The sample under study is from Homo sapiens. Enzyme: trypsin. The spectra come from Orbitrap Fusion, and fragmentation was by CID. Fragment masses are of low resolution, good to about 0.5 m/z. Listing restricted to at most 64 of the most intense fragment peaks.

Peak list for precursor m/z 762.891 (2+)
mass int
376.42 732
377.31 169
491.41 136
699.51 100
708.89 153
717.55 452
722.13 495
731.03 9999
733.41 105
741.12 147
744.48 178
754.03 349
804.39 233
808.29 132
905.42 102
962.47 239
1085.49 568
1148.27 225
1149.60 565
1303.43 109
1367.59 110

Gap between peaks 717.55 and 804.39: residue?
For a gap of 86.84, the match is serine (S), with residue mass 87.03.

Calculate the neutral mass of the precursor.
M = (m/z − 1.00728) × 2 = 1523.767 Da.

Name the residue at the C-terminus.
Lysine, i.e. K.

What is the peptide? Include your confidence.
(+229.16)-M(+15.99)WGTSPEDK(+229.16) (prob. 99%)

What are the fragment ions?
{"376.42": "y1+", "717.55": "y4+", "754.03": "prec-H2O++", "804.39": "y5+", "808.29": "b5+", "962.47": "y7+", "1149.60": "b8+"}

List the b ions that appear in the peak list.
b5 and b8.

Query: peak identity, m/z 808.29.
You are looking at b5+ at m/z 808.29, which corresponds to the first 5 residues (MWGTS), charge 1+.

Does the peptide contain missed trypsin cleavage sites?
Zero.